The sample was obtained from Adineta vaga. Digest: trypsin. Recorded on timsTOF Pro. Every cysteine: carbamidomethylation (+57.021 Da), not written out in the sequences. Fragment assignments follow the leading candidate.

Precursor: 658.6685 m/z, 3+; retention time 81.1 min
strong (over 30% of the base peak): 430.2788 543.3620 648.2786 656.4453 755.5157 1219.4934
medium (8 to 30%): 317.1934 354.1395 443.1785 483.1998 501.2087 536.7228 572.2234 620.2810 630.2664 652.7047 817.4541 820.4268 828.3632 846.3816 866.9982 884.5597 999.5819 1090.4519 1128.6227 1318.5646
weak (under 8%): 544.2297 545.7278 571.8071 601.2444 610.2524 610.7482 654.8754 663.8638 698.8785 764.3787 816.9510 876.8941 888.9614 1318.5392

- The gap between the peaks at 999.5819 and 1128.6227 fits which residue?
  It works out to 129.0408, which fits glutamate (E) (residue mass 129.0426).

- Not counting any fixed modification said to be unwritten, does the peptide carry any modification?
  Negative.

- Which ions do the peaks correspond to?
  317.1934 y(3), 430.2788 y(4), 543.3620 y(5), 656.4453 y(6), 755.5157 y(7), 884.5597 y(8), 999.5819 y(9), 1128.6227 y(10), 663.8638 y(12)²⁺, 354.1395 b(3), 501.2087 b(4), 648.2786 b(5), 846.3816 b(7), 1090.4519 b(9), 545.7278 b(9)²⁺, 1219.4934 b(10), 610.2524 b(10)²⁺, 1318.5646 b(11), 483.1998 b(4)-H2O, 630.2664 b(5)-H2O, 828.3632 b(7)-H2O, 536.7228 b(9)-H2O²⁺, 601.2444 b(10)-H2O²⁺, 620.2810 a(5), 443.1785 int(PTED), 572.2234 int(PTEDE)

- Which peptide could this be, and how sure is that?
  EHSFFPTEDEVLLIAAR
Probability: 0.99

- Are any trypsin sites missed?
  Count: 0.

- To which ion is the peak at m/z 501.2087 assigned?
  What appears at m/z 501.2087 is b(4), namely the first 4 residues (EHSF), charge 1+.

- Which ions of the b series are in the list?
  b3, b4, b5, b7, b9, b10 and b11.